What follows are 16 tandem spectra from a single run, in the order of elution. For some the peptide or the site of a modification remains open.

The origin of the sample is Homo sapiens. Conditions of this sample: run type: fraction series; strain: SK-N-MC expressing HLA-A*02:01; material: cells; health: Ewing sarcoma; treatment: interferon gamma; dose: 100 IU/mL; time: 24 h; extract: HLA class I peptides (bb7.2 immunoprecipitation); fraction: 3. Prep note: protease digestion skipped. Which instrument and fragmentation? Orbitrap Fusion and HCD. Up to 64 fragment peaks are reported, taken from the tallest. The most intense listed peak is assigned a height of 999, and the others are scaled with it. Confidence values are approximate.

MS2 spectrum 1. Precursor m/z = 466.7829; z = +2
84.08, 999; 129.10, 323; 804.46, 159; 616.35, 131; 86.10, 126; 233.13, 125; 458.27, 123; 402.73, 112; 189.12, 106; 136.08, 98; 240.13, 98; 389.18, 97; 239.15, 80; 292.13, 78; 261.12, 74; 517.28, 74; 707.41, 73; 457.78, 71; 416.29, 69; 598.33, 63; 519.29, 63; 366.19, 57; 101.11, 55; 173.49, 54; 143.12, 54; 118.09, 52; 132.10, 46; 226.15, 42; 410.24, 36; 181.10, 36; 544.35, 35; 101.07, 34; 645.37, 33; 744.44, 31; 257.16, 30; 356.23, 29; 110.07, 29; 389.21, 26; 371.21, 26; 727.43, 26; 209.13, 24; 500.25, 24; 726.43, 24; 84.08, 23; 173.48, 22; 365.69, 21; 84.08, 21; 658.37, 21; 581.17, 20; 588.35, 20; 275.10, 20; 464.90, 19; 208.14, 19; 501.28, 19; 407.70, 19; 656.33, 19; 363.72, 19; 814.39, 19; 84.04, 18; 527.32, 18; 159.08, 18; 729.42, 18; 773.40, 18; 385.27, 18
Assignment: KPYQKVGL (high, 99%)
Precursor error: +2.3 ppm; Matched intensity: 64%; Species: Homo sapiens
Peak labels: immonium K-17 at 84.08, y7 at 804.46, int(PYQKV) at 616.35, immonium L/I at 86.10, p-17(2+) at 458.27, y7(2+) at 402.73, y2 at 189.12, immonium Y at 136.08, int(PYQ) at 389.18, b4 at 517.28, y6 at 707.41, p-18(2+) at 457.78, y4 at 416.29, int(YQKV) at 519.29, a1 at 101.11, y1 at 132.10, b2 at 226.15, y5 at 544.35, immonium Q at 101.07, b5 at 645.37, b6 at 744.44, int(QKV) at 356.23, b3 at 389.21, b3-18 at 371.21, b2-17 at 209.13, b4-17 at 500.25, b6-18 at 726.43, b2-18 at 208.14, b6-18(2+) at 363.72, immonium Q-17 at 84.04, y5-17 at 527.32

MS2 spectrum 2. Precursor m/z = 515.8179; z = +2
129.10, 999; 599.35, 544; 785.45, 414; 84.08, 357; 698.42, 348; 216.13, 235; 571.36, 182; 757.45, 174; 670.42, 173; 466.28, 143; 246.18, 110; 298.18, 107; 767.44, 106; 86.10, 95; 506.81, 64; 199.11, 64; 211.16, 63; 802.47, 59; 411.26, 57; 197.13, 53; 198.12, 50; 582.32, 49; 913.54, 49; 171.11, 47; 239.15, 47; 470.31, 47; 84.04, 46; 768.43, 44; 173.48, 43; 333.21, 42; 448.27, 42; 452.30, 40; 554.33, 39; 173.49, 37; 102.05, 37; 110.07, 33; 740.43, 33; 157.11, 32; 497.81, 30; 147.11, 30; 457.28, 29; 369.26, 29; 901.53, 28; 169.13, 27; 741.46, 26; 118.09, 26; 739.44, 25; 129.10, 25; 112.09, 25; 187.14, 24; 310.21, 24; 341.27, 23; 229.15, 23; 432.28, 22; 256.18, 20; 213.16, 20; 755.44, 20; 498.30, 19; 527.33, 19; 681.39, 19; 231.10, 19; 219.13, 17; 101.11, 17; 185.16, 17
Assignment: RVITEVSKV (high, 99%)
Precursor error: +2.9 ppm; Matched intensity: 63%; Species: Homo sapiens
Peak labels: b5 at 599.35, b7 at 785.45, immonium K-17 at 84.08, b6 at 698.42, int(SK) at 216.13, a5 at 571.36, a7 at 757.45, a6 at 670.42, y2 at 246.18, b7-18 at 767.44, immonium L/I at 86.10, p-18(2+) at 506.81, int(SK-18) at 198.12, b5-17 at 582.32, b8 at 913.54, b2-17 at 239.15, b4 at 470.31, immonium E-18 at 84.04, b7-17 at 768.43, y3 at 333.21, b8-18(2+) at 448.27, b4-18 at 452.30, immonium E at 102.05, b8(2+) at 457.28, b3 at 369.26, y1 at 118.09, immonium R-17 at 112.09, a3 at 341.27, y2-17 at 229.15, y4 at 432.28, b2 at 256.18, int(VI) at 213.16, b6-17 at 681.39, int(TE) at 231.10, immonium K at 101.11, int(VI-28) at 185.16

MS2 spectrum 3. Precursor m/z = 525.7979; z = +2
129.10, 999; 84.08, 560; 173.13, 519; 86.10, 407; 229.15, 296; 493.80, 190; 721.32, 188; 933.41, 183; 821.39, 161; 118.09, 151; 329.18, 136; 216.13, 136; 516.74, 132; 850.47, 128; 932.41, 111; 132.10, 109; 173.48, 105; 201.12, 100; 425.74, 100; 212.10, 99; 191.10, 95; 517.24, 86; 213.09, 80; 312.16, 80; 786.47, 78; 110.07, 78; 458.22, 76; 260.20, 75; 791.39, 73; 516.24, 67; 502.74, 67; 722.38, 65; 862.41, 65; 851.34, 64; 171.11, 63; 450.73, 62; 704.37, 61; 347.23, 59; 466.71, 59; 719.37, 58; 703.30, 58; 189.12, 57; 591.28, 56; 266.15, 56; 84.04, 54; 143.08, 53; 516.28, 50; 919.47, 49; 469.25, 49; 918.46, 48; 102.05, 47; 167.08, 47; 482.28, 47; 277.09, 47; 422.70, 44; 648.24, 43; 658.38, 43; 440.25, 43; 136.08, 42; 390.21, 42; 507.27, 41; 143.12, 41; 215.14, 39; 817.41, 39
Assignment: SLKEM[Oxidation]VSKL (high, 99%)
Precursor error: +2.1 ppm; Matched intensity: 38%; Species: Homo sapiens
Peak labels: immonium K-17 at 84.08, a2 at 173.13, immonium L/I at 86.10, p-64(2+) at 493.80, y7 at 850.47, y1 at 132.10, b2 at 201.12, y7(2+) at 425.74, y7-64 at 786.47, y2 at 260.20, b7 at 791.39, y6 at 722.38, b6 at 704.37, y3 at 347.23, immonium E-18 at 84.04, immonium E at 102.05, y8(2+) at 482.28, y6-64 at 658.38, b4-18 at 440.25, y4-17(2+) at 215.14

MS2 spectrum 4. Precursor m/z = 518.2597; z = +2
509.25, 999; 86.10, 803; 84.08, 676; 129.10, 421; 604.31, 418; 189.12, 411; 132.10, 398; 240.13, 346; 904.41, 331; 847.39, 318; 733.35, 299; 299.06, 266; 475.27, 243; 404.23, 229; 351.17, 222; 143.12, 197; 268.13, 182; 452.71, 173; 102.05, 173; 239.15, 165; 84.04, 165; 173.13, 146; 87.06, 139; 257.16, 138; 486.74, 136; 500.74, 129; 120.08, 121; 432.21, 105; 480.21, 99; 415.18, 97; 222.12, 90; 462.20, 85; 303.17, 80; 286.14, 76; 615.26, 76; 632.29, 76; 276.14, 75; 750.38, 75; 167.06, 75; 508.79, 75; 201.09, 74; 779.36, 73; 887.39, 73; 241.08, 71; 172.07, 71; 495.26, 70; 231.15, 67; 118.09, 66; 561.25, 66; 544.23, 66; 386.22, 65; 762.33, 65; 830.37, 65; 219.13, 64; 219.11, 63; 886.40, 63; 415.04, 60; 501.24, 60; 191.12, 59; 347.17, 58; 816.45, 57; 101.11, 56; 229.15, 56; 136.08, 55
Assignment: KQFAEENGL (high, 99%)
Precursor error: +1.5 ppm; Matched intensity: 74%; Species: Homo sapiens
Peak labels: p-18(2+) at 509.25, immonium L/I at 86.10, immonium K-17 at 84.08, b5 at 604.31, y2 at 189.12, y1 at 132.10, b2-17 at 240.13, b8 at 904.41, b7 at 847.39, b6 at 733.35, b4 at 475.27, b3 at 404.23, b8(2+) at 452.71, immonium E at 102.05, b2-18 at 239.15, immonium E-18 at 84.04, immonium N at 87.06, b2 at 257.16, immonium F at 120.08, y4 at 432.21, y4-17 at 415.18, y3 at 303.17, y3-17 at 286.14, y6-17 at 615.26, y6 at 632.29, int(QF) at 276.14, int(AE) at 201.09, y7 at 779.36, b8-17 at 887.39, int(NG) at 172.07, y5 at 561.25, y5-17 at 544.23, b3-18 at 386.22, y7-17 at 762.33, b7-17 at 830.37, int(FA) at 219.11, b8-18 at 886.40, int(FA-28) at 191.12, int(QFA) at 347.17, a1 at 101.11

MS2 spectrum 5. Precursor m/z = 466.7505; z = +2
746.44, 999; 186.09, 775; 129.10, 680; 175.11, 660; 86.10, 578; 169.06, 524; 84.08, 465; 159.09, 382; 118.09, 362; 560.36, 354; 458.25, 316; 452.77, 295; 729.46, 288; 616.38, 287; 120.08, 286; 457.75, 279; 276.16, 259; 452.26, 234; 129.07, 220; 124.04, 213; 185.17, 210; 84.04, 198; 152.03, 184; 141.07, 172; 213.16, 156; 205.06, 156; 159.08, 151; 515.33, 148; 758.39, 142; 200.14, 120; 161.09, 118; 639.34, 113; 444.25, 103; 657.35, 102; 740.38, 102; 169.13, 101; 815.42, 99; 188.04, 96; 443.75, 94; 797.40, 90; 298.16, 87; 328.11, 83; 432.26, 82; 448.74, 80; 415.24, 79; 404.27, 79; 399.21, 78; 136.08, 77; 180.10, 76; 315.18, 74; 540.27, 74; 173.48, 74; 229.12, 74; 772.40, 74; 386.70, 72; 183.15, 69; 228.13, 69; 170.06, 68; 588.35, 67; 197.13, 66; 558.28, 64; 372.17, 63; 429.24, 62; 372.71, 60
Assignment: IVEESVTGV (high, 99%)
Precursor error: +0.2 ppm; Matched intensity: 30%
Peak labels: y2 at 175.11, immonium L/I at 86.10, y1 at 118.09, p-18(2+)+i at 458.25, p-18(2+) at 457.75, y3 at 276.16, a2 at 185.17, immonium E-18 at 84.04, b2 at 213.16, b7 at 758.39, b6-18 at 639.34, b6 at 657.35, b7-18 at 740.38, b8 at 815.42, b8-18 at 797.40, b5-18 at 540.27, b5 at 558.28

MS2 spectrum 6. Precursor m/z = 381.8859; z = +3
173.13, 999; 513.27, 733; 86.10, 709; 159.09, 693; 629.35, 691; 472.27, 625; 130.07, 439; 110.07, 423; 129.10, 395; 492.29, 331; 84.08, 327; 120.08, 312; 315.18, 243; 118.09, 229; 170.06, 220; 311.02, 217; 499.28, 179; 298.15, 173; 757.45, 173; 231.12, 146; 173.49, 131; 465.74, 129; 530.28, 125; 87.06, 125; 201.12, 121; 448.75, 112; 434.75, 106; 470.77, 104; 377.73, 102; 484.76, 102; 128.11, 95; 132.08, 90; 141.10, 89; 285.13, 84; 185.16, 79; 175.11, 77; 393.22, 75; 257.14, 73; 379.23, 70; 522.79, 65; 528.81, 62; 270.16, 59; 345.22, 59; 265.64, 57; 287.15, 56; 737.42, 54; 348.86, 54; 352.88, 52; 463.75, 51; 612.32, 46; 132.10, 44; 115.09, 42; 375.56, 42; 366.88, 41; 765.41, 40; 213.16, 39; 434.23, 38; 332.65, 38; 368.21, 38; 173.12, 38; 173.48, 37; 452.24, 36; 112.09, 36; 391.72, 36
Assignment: SLWKHFRAV (high, 99%)
Precursor error: +0.8 ppm; Matched intensity: 57%; Species: Homo sapiens
Peak labels: a2 at 173.13, immonium L/I at 86.10, immonium W at 159.09, y5 at 629.35, y7(2+) at 472.27, immonium H at 110.07, y4 at 492.29, immonium K-17 at 84.08, immonium F at 120.08, y5(2+) at 315.18, y1 at 118.09, y6 at 757.45, b2 at 201.12, int(HF) at 285.13, int(HF-28) at 257.14, y6(2+) at 379.23, y8(2+) at 528.81, y3 at 345.22, y8(3+) at 352.88, y7-17(2+) at 463.75, y5-17 at 612.32, int(WKH) at 452.24, immonium R-17 at 112.09

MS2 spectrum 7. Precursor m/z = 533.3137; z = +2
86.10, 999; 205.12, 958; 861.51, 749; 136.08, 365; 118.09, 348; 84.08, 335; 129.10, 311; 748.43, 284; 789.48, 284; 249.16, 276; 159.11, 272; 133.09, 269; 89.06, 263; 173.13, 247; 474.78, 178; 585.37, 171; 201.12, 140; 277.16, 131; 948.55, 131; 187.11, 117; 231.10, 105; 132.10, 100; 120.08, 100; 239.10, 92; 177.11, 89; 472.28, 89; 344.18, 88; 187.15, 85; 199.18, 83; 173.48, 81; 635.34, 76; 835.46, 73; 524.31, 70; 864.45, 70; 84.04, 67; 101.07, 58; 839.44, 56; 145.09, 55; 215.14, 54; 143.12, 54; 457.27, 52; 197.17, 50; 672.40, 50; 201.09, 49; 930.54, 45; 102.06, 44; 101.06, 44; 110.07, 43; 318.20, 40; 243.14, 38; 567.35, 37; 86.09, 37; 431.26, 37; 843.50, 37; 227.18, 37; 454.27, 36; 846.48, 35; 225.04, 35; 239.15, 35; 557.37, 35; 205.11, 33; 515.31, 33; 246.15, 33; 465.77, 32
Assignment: YIKTELISV (high, 99%)
Precursor error: +1.0 ppm; Matched intensity: 70%; Species: Homo sapiens
Peak labels: immonium L/I at 86.10, y2 at 205.12, b7 at 861.51, immonium Y at 136.08, y1 at 118.09, immonium K-17 at 84.08, b6 at 748.43, y7 at 789.48, a2 at 249.16, int(IS-28) at 173.13, b8(2+) at 474.78, int(IS) at 201.12, b2 at 277.16, b8 at 948.55, y2-18 at 187.11, int(TE) at 231.10, int(IKTE) at 472.28, int(TEL) at 344.18, int(LI-28) at 199.18, b5 at 635.34, p-18(2+) at 524.31, immonium E-18 at 84.04, int(EL-28) at 215.14, int(TELI) at 457.27, b8-18 at 930.54, immonium E at 102.06, y3 at 318.20, int(EL) at 243.14, b7(2+) at 431.26, b7-18 at 843.50, int(LI) at 227.18, b8-18(2+) at 465.77

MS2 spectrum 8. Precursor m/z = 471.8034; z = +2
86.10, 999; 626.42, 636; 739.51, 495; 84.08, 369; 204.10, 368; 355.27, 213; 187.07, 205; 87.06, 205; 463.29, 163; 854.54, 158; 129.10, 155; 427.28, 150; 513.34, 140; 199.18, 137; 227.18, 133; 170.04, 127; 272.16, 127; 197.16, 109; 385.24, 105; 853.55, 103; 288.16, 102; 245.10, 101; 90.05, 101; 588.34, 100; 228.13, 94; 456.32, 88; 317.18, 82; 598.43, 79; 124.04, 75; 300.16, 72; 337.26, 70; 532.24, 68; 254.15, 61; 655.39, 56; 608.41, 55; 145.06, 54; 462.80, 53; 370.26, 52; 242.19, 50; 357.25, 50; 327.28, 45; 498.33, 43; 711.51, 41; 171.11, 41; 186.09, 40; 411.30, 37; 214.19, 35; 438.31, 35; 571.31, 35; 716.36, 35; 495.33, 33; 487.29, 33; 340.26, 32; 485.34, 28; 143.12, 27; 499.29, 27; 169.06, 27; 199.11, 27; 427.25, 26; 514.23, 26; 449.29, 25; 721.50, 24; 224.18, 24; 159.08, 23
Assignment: KLITGLLNA (high, 99%)
Precursor error: +1.4 ppm; Matched intensity: 78%; Species: Homo sapiens
Peak labels: immonium L/I at 86.10, b6 at 626.42, b7 at 739.51, immonium K-17 at 84.08, y2 at 204.10, b3 at 355.27, y2-17 at 187.07, immonium N at 87.06, p-17(2+) at 463.29, b8(2+) at 427.28, b5 at 513.34, int(ITG) at 272.16, int(LITG) at 385.24, b8 at 853.55, y1 at 90.05, y6 at 588.34, int(LN) at 228.13, b4 at 456.32, y3 at 317.18, a6 at 598.43, y3-17 at 300.16, b3-18 at 337.26, int(ITG-18) at 254.15, b6-18 at 608.41, p-18(2+) at 462.80, b7(2+) at 370.26, b2 at 242.19, a3 at 327.28, a7 at 711.51, int(GL) at 171.11, y2-18 at 186.09, a2 at 214.19, b4-18 at 438.31, y6-17 at 571.31, b5-18 at 495.33, y5 at 487.29, a5 at 485.34, int(GL-28) at 143.12, b7-18 at 721.50, b2-18 at 224.18, int(TG) at 159.08
Another precursor seems to contribute: LLIAPM[Oxidation]PTA (2+, m/z 471.77): b2 at 227.18, y3 at 288.16, b3 at 340.26, b4 at 411.30, y5 at 532.24, b6 at 655.39, y7 at 716.36

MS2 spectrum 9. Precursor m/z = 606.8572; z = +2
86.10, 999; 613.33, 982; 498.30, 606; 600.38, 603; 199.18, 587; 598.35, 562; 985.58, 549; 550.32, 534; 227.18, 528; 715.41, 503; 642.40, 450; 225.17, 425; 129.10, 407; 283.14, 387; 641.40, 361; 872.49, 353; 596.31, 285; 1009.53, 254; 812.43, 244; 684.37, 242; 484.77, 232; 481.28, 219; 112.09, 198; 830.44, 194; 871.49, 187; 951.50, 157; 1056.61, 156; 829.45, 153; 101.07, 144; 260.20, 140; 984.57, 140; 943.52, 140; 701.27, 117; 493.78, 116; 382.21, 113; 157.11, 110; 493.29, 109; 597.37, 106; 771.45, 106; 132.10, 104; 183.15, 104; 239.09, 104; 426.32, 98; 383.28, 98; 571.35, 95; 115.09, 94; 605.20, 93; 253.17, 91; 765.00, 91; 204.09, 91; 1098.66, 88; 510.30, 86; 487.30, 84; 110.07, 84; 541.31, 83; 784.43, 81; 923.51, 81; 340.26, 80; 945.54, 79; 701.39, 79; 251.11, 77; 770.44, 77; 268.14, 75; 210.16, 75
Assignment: RLLDDAQRLL (high, 99%)
Precursor error: +1.0 ppm; Matched intensity: 50%
Peak labels: immonium L/I at 86.10, b5 at 613.33, b4 at 498.30, y5 at 600.38, p-17(2+) at 598.35, y2-18 at 227.18, y6 at 715.41, b5-17 at 596.31, b7 at 812.43, b6 at 684.37, b8(2+) at 484.77, b4-17 at 481.28, immonium R-17 at 112.09, y7 at 830.44, b8-17 at 951.50, y9 at 1056.61, immonium Q at 101.07, y8 at 943.52, y1 at 132.10, b3 at 383.28, b2-17 at 253.17, b9(2+) at 541.31, a7 at 784.43

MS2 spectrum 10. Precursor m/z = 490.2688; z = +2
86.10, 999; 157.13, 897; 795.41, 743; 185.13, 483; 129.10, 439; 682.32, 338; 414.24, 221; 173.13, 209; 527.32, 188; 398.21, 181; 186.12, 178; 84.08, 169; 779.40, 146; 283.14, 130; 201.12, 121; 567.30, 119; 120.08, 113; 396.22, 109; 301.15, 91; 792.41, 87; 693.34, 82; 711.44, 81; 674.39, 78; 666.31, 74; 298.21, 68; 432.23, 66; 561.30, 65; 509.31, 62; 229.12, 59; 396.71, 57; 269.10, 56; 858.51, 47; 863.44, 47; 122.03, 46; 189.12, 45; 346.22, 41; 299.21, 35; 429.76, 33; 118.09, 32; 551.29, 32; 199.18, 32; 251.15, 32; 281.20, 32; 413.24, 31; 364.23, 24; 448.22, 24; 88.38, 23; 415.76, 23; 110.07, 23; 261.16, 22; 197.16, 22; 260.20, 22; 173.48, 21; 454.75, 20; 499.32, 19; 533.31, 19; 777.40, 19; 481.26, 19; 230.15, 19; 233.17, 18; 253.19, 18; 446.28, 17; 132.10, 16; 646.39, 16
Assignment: AIIDGKIFC (high, 99%)
Precursor error: +2.3 ppm; Matched intensity: 69%; Species: Homo sapiens
Peak labels: immonium L/I at 86.10, a2 at 157.13, y7 at 795.41, b2 at 185.13, y6 at 682.32, int(IDGK) at 414.24, y7(2+) at 398.21, int(GK) at 186.12, immonium K-17 at 84.08, int(ID-28) at 201.12, y5 at 567.30, immonium F at 120.08, int(DGK) at 301.15, b7 at 711.44, b3 at 298.21, int(ID) at 229.12, y2 at 269.10, b8 at 858.51, y1 at 122.03, int(GKI) at 299.21, b8(2+) at 429.76, b4 at 413.24, int(IF) at 261.16, y8(2+) at 454.75, y7-18 at 777.40, p-18(2+) at 481.26, int(IF-28) at 233.17, int(GKIF) at 446.28
Another precursor seems to contribute: HLLPCEVAV (2+, m/z 490.77): y1 at 118.09, y2 at 189.12, b2 at 251.15, b3 at 364.23, b6 at 693.34, b7 at 792.41, b8 at 863.44

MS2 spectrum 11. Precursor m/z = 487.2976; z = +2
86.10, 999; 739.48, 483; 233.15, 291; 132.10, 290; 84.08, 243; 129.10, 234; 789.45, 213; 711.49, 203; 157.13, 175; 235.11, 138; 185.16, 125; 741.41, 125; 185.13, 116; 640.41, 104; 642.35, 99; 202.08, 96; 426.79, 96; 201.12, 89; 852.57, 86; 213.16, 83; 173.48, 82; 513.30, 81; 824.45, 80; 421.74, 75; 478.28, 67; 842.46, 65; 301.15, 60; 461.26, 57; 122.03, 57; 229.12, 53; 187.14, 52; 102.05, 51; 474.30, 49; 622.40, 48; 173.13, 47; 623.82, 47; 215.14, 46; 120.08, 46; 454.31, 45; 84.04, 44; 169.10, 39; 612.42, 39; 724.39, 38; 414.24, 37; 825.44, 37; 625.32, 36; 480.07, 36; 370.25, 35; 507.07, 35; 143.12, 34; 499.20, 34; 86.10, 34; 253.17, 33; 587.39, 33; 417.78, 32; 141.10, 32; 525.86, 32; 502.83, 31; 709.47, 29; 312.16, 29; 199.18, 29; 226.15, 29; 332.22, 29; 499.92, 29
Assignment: ALLRVSVLC (high, 99%)
Precursor error: +1.7 ppm; Matched intensity: 43%; Species: Homo sapiens
Peak labels: immonium L/I at 86.10, b7 at 739.48, a7 at 711.49, a2 at 157.13, y2 at 235.11, b2 at 185.13, b6 at 640.41, b8(2+) at 426.79, b8 at 852.57, y1 at 122.03, b6-18 at 622.40, b4 at 454.31, a6 at 612.42, b7(2+) at 370.25, b8-18(2+) at 417.78
Another precursor seems to contribute: VLSNVEVTL (2+, m/z 487.28): y1 at 132.10, b2 at 213.16, y2 at 233.15, y3 at 332.22, b4 at 414.24, y4 at 461.26, b5 at 513.30, b6 at 642.35, b7 at 741.41, b8 at 842.46

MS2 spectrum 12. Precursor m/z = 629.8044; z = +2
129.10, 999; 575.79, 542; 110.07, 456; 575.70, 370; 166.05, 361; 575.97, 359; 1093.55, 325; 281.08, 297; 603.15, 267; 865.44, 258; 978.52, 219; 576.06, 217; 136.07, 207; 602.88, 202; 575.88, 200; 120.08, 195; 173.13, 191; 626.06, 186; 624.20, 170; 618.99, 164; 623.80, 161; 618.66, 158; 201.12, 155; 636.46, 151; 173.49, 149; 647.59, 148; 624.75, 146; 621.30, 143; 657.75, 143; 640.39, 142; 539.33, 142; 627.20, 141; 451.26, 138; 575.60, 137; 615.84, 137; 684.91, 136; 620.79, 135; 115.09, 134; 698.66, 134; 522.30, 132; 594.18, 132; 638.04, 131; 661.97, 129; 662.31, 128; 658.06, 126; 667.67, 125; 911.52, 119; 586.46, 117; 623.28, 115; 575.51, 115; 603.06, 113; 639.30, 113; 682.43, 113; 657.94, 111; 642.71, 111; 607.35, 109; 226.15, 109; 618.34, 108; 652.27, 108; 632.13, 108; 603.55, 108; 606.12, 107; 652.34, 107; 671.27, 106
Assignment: SLIHALDDLDM[Oxidation] (high, 99%)
Precursor error: +2.5 ppm; Matched intensity: 23%; Species: Homo sapiens
Peak labels: immonium H at 110.07, y1 at 166.05, b10 at 1093.55, y2 at 281.08, b8 at 865.44, b9 at 978.52, a2 at 173.13, b2 at 201.12, b4 at 451.26, p-18(2+) at 620.79, b5 at 522.30

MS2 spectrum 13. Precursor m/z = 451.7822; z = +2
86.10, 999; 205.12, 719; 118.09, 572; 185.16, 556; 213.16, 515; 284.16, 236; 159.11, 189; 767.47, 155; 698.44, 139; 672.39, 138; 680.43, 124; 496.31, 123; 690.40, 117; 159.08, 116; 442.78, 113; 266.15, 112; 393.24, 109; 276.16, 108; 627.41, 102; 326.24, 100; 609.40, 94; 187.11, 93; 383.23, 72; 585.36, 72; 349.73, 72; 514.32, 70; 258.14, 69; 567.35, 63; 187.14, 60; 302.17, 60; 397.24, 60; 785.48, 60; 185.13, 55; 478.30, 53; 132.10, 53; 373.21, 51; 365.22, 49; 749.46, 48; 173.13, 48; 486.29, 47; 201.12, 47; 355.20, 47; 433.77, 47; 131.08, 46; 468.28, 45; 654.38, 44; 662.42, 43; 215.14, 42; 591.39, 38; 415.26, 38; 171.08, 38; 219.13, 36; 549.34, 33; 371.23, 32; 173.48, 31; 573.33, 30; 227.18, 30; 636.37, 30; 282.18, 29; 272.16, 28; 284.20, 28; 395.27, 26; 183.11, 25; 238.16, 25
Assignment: IVLSTIASV (medium, 70%); else ITSVILASV (very low, 25%)
More than one sequence is compatible with the scan.
Peak labels for the first candidate: immonium L/I at 86.10, y2 at 205.12, y1 at 118.09, a2 at 185.16, b2 at 213.16, int(LST-18) at 284.16, b8-18 at 767.47, b7 at 698.44, y7-18 at 672.39, b7-18 at 680.43, b5-18 at 496.31, y7 at 690.40, int(AS) at 159.08, p-18(2+) at 442.78, y3 at 276.16, b6 at 627.41, b3 at 326.24, b6-18 at 609.40, y2-18 at 187.11, b5 at 514.32, y3-18 at 258.14, int(TI-28) at 187.14, int(LST) at 302.17, b8 at 785.48, int(IA) at 185.13, int(STIA) at 373.21, int(LS-28) at 173.13, int(LS) at 201.12, int(AS-28) at 131.08, int(TI) at 215.14, int(LSTI) at 415.26, y4-18 at 371.23, int(IAS) at 272.16, b4-18 at 395.27, int(LS-18) at 183.11

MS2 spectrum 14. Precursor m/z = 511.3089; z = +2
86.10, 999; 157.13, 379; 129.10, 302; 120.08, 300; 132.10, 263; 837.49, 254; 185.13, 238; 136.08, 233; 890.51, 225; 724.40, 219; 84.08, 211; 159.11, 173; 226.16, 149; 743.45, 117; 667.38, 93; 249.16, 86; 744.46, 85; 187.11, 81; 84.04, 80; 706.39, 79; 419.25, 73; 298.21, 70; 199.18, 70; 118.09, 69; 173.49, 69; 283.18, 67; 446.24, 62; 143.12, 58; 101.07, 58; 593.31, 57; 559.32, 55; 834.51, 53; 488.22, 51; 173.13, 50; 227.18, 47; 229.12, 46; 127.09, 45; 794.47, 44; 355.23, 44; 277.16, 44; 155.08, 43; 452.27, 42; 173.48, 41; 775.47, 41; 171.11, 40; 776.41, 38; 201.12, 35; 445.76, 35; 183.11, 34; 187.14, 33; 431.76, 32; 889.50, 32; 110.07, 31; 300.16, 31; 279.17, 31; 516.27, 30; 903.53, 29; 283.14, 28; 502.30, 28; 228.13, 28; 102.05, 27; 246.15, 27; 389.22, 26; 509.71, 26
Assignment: ALLGPKYFL (high, 99%)
Precursor error: +2.4 ppm; Matched intensity: 69%; Species: Homo sapiens
Peak labels: immonium L/I at 86.10, a2 at 157.13, immonium F at 120.08, y1 at 132.10, y7 at 837.49, b2 at 185.13, immonium Y at 136.08, b8 at 890.51, y6 at 724.40, immonium K-17 at 84.08, int(PK) at 226.16, b7 at 743.45, y5 at 667.38, y7(2+) at 419.25, b3 at 298.21, int(LL-28) at 199.18, int(GPK) at 283.18, int(GPKY) at 446.24, int(LG-28) at 143.12, int(LL) at 227.18, int(GP-28) at 127.09, b4 at 355.23, y4-17(2+) at 277.16, int(GP) at 155.08, int(LG) at 171.11, b8(2+) at 445.76, y2 at 279.17, p-18(2+) at 502.30, int(PKY) at 389.22

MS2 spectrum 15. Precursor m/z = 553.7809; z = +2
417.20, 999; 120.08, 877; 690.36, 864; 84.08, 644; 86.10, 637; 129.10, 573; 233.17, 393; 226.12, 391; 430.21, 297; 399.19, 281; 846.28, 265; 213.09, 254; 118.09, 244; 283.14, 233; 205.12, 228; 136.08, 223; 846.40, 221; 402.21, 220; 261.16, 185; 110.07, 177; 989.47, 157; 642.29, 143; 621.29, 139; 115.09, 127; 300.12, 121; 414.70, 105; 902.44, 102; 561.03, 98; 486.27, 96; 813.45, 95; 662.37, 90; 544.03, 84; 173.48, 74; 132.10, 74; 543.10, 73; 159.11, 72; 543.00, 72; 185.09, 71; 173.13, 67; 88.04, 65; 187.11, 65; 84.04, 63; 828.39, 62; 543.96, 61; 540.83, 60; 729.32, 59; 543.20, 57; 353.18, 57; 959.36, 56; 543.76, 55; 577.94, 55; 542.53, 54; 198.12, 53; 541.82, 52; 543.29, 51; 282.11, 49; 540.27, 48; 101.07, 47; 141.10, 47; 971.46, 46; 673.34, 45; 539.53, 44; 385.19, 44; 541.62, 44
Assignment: FLPQGFPDSV (high, 99%)
Precursor error: +2.6 ppm; Matched intensity: 66%; Species: Homo sapiens
Peak labels: y4 at 417.20, immonium F at 120.08, b6 at 690.36, immonium L/I at 86.10, a2 at 233.17, int(PQ) at 226.12, int(PQGF) at 430.21, y4-18 at 399.19, int(PD) at 213.09, y1 at 118.09, int(PQG) at 283.14, y2 at 205.12, y8 at 846.40, b2 at 261.16, b9 at 989.47, int(PQGFPD) at 642.29, y6 at 621.29, int(PDS) at 300.12, b8 at 902.44, b4 at 486.27, a6 at 662.37, int(PD-28) at 185.09, immonium D at 88.04, y2-18 at 187.11, immonium Q-17 at 84.04, y8-18 at 828.39, int(PQ-28) at 198.12, b5 at 543.29, int(PDS-18) at 282.11, immonium Q at 101.07, b9-18 at 971.46, b6-17 at 673.34

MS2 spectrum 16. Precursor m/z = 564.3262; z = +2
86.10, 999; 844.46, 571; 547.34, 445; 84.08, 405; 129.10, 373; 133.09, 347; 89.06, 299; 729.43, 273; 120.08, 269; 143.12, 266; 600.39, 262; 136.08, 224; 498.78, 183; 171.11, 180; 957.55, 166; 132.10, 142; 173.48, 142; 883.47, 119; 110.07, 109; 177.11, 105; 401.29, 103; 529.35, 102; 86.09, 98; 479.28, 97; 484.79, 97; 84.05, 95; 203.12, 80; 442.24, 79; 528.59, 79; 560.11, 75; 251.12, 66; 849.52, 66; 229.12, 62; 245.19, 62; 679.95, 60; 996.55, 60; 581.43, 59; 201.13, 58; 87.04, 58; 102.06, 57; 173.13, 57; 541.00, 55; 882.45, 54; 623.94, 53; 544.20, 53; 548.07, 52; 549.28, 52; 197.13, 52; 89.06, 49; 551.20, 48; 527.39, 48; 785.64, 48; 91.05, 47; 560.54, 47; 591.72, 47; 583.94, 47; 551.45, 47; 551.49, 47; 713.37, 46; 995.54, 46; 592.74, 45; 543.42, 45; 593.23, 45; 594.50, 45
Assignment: GLLDEAQRLL (high, 99%)
Precursor error: +2.9 ppm; Matched intensity: 46%
Peak labels: immonium L/I at 86.10, y7 at 844.46, y6 at 729.43, a2 at 143.12, y5 at 600.39, b9(2+) at 498.78, b2 at 171.11, y8 at 957.55, y1 at 132.10, b8 at 883.47, y3 at 401.29, y4 at 529.35, y8(2+) at 479.28, immonium E-18 at 84.05, b8(2+) at 442.24, int(LD) at 229.12, y2 at 245.19, b9 at 996.55, int(LD-28) at 201.13, immonium E at 102.06